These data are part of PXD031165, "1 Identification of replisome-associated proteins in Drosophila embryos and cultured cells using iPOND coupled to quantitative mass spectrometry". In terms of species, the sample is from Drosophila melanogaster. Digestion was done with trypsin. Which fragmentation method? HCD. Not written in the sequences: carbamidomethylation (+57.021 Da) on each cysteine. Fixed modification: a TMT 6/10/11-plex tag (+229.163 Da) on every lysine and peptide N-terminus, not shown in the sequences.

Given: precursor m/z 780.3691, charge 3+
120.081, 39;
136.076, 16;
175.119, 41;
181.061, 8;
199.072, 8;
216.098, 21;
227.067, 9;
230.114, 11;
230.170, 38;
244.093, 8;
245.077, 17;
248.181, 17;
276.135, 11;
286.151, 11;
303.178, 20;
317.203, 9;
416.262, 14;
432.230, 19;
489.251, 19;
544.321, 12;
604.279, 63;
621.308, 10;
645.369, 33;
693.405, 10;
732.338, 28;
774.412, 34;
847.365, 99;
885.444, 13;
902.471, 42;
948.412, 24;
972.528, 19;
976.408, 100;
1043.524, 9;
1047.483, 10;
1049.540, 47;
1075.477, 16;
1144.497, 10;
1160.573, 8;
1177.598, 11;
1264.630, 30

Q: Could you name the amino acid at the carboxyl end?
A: Arginine (R)

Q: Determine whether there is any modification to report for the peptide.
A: No, there is none to report.

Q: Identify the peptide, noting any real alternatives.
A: SDGDQDEVSQFQETQIQR, 99%

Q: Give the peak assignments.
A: imm F (120.081) | y1 (175.119) | internal SQ (216.098) | internal DE-18 (227.067) | internal TQ (230.114) | whole tag (230.170) | internal DQ (244.093) | internal DE (245.077) | internal QF (276.135) | y2-17 (286.151) | y2 (303.178) | b1 (317.203) | y3 (416.262) | b2 (432.230) | b3 (489.251) | y4 (544.321) | b4 (604.279) | y5 (645.369) | b5 (732.338) | y6 (774.412) | b6 (847.365) | y7-17 (885.444) | y7 (902.471) | a7 (948.412) | b7 (976.408) | a8 (1047.483) | y8 (1049.540) | b8 (1075.477) | b9-18 (1144.497) | y9-17 (1160.573) | y9 (1177.598) | y10 (1264.630)